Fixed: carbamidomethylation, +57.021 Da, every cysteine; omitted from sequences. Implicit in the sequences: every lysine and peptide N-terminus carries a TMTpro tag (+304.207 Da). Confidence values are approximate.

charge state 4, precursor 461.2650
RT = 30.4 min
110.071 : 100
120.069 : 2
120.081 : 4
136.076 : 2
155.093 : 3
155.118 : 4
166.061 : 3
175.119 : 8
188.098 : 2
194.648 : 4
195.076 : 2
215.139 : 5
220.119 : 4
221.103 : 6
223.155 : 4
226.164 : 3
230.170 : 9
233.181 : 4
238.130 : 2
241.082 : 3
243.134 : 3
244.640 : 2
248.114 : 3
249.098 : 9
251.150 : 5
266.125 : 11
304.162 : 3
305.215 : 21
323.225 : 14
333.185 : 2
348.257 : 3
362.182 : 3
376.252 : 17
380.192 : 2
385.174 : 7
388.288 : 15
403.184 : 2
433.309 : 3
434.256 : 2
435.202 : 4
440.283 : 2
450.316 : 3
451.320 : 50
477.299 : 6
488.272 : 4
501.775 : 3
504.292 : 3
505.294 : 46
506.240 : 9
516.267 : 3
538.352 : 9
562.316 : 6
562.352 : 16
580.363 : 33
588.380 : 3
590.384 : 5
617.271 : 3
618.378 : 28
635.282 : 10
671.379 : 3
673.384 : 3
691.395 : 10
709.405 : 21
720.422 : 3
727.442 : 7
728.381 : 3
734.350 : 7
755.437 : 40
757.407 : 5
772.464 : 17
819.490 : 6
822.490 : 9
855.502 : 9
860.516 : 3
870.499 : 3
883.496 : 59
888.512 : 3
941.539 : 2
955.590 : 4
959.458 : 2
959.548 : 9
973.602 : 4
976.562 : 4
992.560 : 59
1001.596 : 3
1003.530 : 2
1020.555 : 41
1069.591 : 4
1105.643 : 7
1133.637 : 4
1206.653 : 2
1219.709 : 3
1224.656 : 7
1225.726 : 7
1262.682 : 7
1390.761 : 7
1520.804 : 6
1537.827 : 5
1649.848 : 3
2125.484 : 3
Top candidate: AEIHQHLEEK (high)
Calculated mass: 1841.0292 Da
Matched intensity: 71%
Backbone bonds with an ion: 9 of 9
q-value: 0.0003
Observed mass: 1841.031 Da
Order not fixed by the main ion series: none
Fragment ions: 110.071 Imm-H, 215.139 int. EI-CO, 223.155 int. IH-CO, 226.164 y1^2, 238.130 int. HQ-CO, 243.134 int. EI, 251.150 int. IH, 266.125 int. HQ, 305.215 tag ion, 348.257 a1, 362.182 int. EIH-H2O, 376.252 b1, 380.192 int. EIH, 403.184 int. HQH, 433.309 y1-H2O, 451.320 y1, 477.299 a2, 501.775 b6-H2O^2, 505.294 b2, 516.267 int. IHQH, 562.352 y2-H2O, 580.363 y2, 590.384 a3, 618.378 b3, 691.395 y3-H2O, 709.405 y3, 727.442 a4, 755.437 b4, 822.490 y4, 855.502 a5, 883.496 b5, 941.539 y5-H2O, 959.548 y5, 992.560 a6, 1003.530 b6-NH3, 1020.555 b6, 1069.591 y6-H2O, 1105.643 a7, 1133.637 b7, 1206.653 y7-H2O, 1224.656 y7, 1262.682 b8

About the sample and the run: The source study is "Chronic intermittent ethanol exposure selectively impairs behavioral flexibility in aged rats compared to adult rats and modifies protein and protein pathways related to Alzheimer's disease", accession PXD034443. Sampled organism(s): Rattus norvegicus. Proteins were cut into peptides with trypsin. Mass spectrometer: Q Exactive HF.